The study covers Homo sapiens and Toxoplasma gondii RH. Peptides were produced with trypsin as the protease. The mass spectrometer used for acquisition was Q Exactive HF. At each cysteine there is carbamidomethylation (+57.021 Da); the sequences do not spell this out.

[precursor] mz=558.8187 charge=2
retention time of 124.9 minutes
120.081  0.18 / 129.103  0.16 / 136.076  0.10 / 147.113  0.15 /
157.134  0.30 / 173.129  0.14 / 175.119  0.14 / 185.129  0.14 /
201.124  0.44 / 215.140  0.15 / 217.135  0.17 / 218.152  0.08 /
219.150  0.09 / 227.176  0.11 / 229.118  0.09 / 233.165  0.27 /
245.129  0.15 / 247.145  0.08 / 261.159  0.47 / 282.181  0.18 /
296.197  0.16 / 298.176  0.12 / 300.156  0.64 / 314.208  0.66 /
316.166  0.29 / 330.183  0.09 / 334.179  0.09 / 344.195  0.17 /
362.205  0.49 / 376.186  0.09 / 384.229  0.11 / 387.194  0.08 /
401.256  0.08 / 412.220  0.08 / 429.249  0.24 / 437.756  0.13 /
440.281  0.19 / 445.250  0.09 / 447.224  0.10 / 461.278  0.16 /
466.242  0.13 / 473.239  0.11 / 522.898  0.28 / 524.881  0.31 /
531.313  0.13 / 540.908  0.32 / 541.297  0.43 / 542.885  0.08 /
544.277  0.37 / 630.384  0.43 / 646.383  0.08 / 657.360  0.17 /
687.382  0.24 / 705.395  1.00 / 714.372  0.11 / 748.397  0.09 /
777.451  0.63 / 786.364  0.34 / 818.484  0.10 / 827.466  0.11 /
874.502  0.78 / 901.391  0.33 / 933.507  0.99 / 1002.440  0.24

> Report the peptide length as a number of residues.
Length: 10 residues.

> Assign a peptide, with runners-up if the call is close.
IEPFVEAIAK - 0.99

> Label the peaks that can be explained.
120.08: F immonium, 129.10: y1-18, 147.11: y1, 201.12: y2-17, 215.14: a2, 218.15: y2, 300.16: int. VEA, 314.21: y3-17, 344.20: int. PFV, 376.19: int. FVE, 437.76: y8(2+), 447.22: int. FVEA, 473.24: int. EPFV, 531.31: y5, 544.28: int. PFVEA, 630.38: y6, 657.36: int. PFVEAI, 777.45: y7, 874.50: y8

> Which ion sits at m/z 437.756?
m/z 437.756 represents y8(2+), namely the last 8 residues (PFVEAIAK), charge 2+.

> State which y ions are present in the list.
y1, y2, y5, y6, y7 and y8.

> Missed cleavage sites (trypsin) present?
Missed cleavages: none.